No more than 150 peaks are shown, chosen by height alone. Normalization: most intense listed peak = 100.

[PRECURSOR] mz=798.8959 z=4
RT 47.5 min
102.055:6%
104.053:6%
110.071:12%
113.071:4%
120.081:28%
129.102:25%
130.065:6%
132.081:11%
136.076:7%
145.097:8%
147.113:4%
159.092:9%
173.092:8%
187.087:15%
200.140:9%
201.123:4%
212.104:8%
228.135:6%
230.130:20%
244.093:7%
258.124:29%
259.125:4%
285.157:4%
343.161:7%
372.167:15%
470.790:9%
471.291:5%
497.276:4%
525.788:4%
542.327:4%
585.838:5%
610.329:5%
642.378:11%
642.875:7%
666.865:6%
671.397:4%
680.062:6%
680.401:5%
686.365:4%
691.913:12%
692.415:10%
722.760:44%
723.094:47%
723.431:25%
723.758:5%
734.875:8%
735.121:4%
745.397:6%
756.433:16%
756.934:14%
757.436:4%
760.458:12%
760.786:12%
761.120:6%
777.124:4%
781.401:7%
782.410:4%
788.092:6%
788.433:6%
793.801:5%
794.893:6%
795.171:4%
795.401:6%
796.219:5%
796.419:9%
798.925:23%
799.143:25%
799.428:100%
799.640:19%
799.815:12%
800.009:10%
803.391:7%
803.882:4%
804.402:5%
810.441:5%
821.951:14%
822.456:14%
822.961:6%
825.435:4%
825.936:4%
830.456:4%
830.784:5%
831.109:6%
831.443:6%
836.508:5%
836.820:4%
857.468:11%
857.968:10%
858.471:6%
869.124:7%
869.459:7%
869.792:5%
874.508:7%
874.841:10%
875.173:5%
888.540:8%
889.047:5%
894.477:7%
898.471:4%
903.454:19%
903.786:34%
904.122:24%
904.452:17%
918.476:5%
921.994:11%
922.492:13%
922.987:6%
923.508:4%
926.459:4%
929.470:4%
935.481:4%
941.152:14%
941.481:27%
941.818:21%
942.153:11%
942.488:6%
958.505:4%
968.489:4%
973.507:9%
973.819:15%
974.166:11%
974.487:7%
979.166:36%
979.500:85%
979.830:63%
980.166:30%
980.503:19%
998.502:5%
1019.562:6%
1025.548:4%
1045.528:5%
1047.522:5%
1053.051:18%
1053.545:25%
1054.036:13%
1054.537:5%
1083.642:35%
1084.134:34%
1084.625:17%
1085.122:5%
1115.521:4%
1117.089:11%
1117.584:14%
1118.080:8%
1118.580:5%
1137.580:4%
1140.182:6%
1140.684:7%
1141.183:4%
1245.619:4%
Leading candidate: AWNLCDEKKFDEAMEVLTELRTAQVPR (confidence 0.90)
Intensity explained: 42%
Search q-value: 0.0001
Source protein: Uncharacterized protein (Amuc_1473, B2UL22)
Position in protein: 329-355
Measured neutral mass: 3191.554 Da
Order not fixed by the main ion series: A1-W2, D6-K8, T18-E19, L20-R21, T22-V25, P26-R27
Ions assigned: y17++ 979.500, y25+++ 979.166, y23+++ 13C 903.786, b2 258.124, immonium F 120.081, y24+++ 13C 941.481, y18++ 13C 1053.545, y23+++ 13C2 904.122, y24+++ 13C2 941.818, a2 230.130, y23+++ 903.454, y18++ 1053.051, y23+++ 13C3 904.452, y13++ 756.433, b3 372.167, y24+++ 941.152, y19++ 13C 1117.584, y13++ 13C 756.934, y14++ 821.951, y14++ 13C 822.456, y16++ 13C 922.492, y12++ 691.913, y24+++ 13C3 942.153, y19++ 1117.089, y16++ 921.994, y15++ 857.468, y11++ 642.378, y15++ 13C 857.968, y12++ 13C 692.415, immonium W 159.092, y8++ 470.790, int(NL-CO) 200.140, y19++ 13C2 1118.080, int(TA-CO) 145.097, int(TA) 173.092, y22+++ 13C 869.459, y11++ 13C 642.875, y22+++ 869.124, b25+++ 974.487, int(NL) 228.135, y15++ 13C2 858.471, immonium E 102.055, immonium M 104.053, y14++ 13C2 822.961, y16++ 13C2 922.987, y19++ 13C3 1118.580, y22+++ 13C2 869.792, y10++ 585.838, y8++ 13C 471.291, y13++ 13C2 757.436, b2 13C 259.125, y6 671.397

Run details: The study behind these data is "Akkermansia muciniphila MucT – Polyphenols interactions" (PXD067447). Species sampled: Akkermansia muciniphila ATCC BAA-835. Recorded for this sample: strain: MucT (ATCC BAA-835); material: cells; medium: basal medium; treatment: vehicle control; time: 21 h. Digestion protease: trypsin. Recorded with HCD fragmentation (instrument: Orbitrap Exploris 480).